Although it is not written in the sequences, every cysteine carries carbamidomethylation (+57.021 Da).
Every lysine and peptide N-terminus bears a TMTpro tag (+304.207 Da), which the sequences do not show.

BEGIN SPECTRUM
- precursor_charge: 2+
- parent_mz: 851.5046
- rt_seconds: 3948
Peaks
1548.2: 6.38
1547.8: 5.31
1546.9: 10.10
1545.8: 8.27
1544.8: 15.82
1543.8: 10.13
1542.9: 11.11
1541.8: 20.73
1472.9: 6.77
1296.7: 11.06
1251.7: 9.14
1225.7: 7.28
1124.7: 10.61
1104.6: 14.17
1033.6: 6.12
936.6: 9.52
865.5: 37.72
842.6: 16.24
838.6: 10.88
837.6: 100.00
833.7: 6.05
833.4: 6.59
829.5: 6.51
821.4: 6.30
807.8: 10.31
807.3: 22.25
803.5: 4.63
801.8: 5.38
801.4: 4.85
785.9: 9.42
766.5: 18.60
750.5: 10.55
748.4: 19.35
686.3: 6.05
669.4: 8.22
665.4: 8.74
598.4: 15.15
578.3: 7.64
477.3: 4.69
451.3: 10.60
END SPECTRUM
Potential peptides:
1. TATSTVPAAFK (prob. 99%)
Explained intensity: 63%; Bond coverage: 9 of 10; Protein match: Putative septum site-determining protein (KY5_5138, A0A291QF65); Location: 352-362; Observed mass: 1700.995 Da
Peak identities: y1+ 451.3; b2+ 477.3; b3+ 578.3; y2+ 598.4; b4+ 665.4; y3+ 669.4; b5-H2O+ 748.4; b5+ 766.5; y5+ 837.6; y5+ isotope 838.6; prec-H2O++ 842.6; b6+ 865.5; y6+ 936.6; b8+ 1033.6; b9+ 1104.6; y8+ 1124.7; y9+ 1225.7; b10+ 1251.7; y10+ 1296.7

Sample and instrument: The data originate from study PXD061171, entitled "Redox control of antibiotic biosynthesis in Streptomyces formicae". Derived from Streptomyces formicae. Experimental condition: material: whole-cell biomass; medium: SFM agar; time: 5 days growth. Digested with trypsin. Fragmentation by CID; spectra measured on Orbitrap Eclipse. Low-resolution MS/MS; allow 0.5 m/z on fragment masses.